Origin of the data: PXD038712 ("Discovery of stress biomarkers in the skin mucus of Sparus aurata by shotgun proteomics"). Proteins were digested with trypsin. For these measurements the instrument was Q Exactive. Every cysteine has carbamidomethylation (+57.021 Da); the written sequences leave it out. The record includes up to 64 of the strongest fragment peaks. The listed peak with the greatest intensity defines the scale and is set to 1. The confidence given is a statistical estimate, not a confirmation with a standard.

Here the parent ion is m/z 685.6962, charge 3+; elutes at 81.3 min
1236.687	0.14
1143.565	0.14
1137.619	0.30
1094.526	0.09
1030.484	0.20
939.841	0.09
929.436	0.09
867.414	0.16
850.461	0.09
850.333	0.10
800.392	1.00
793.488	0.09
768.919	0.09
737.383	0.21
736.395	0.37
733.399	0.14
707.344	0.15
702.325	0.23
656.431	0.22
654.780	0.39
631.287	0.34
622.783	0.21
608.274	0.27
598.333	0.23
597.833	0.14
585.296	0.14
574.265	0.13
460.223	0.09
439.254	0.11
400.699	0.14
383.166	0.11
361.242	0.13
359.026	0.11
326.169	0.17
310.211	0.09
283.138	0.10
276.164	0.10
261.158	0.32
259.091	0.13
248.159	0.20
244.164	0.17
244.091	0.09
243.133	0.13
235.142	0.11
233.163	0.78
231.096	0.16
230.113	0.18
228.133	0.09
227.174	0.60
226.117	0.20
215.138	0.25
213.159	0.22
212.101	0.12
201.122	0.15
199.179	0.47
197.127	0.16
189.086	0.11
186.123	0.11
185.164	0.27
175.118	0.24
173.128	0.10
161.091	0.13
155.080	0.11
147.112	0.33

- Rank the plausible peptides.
  1. FLEEATQVSQEHPVVITK, 0.99

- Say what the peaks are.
  147.112 [y1]; 248.159 [y2]; 361.242 [y3]; 656.431 [y6]; 793.488 [y7]; 1137.619 [y10]; 1236.687 [y11]; 733.399 [y13++]; 768.919 [y14++]; 261.158 [b2]; 233.163 [a2]

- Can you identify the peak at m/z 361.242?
  That's y3 at m/z 361.242, in other words the last 3 residues (ITK), charge 1+.